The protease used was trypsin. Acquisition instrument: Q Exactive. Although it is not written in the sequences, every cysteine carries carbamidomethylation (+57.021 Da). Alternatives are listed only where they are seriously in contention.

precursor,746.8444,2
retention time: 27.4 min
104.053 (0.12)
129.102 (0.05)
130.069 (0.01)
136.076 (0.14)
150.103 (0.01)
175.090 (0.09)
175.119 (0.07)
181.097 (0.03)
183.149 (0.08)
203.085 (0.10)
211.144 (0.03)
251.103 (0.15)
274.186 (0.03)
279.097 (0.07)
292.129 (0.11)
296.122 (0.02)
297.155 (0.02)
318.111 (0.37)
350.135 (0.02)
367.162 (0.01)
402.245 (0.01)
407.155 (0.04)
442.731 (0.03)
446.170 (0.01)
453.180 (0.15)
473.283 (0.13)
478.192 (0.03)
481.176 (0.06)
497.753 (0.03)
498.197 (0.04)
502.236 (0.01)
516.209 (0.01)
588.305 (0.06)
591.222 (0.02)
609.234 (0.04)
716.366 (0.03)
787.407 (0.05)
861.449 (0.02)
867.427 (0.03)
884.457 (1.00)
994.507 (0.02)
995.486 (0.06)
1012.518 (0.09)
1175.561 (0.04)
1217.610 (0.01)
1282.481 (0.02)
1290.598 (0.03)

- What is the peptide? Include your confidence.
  {"MADYQPAQDAQVR": "99%"}

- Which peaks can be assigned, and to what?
  y1 +R at 175.119, y2 +V at 274.186, y3 +Q at 402.245, y4 +A at 473.283, y5 +D at 588.305, y6 +Q at 716.366, y7 +A at 787.407, y8 +P at 884.457, y8 2+ at 442.731, y9 +Q at 1012.518, y11 +DY at 1290.598, b2 +MA at 203.085, b3 +D at 318.111, b4 +Y at 481.176, b5 +Q at 609.234, y8-NH3 at 867.427, y9-H2O at 994.507, y9-NH3 at 995.486, y9-H2O 2+ at 497.753, b5-H2O at 591.222, a2 at 175.090, a4 at 453.180, int DY-CO at 251.103, int DY at 279.097, int YQ at 292.129, int QPA at 297.155, int ADY at 350.135, int DYQ at 407.155, int ADYQ at 478.192, imm M at 104.053, imm Y at 136.076

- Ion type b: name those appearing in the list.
  b2, b3, b4 and b5.